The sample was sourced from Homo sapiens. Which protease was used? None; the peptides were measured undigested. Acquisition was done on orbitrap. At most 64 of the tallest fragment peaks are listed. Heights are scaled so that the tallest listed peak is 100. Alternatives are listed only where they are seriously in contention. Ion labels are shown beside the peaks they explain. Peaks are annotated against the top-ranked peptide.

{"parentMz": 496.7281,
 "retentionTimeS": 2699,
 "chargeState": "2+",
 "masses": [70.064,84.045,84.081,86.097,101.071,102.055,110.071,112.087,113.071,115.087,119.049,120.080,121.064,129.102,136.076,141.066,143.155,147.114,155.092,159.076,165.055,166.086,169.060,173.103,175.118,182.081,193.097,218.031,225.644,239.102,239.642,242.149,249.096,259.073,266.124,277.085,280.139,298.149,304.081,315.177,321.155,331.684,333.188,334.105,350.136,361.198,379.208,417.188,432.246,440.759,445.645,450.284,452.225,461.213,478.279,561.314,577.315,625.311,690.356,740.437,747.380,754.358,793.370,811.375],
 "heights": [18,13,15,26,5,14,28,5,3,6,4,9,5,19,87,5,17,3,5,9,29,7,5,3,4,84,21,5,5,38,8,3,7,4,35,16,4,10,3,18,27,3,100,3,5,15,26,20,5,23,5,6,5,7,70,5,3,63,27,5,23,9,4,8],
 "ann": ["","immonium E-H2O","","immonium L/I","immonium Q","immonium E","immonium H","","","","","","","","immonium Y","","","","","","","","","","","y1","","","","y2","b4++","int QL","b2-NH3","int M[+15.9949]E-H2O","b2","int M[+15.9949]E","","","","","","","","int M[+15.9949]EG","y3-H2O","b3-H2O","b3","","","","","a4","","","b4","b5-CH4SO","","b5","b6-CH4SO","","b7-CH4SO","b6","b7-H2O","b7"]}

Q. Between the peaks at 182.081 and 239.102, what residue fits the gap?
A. Difference 57.021, in line with glycine (G) (residue mass 57.021).

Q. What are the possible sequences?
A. HQLVM[+15.9949]EGY
P(correct): 0.99

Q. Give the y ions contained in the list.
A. y1 and y2.

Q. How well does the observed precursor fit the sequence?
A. Expected m/z 496.7289; deviation -1.7 ppm.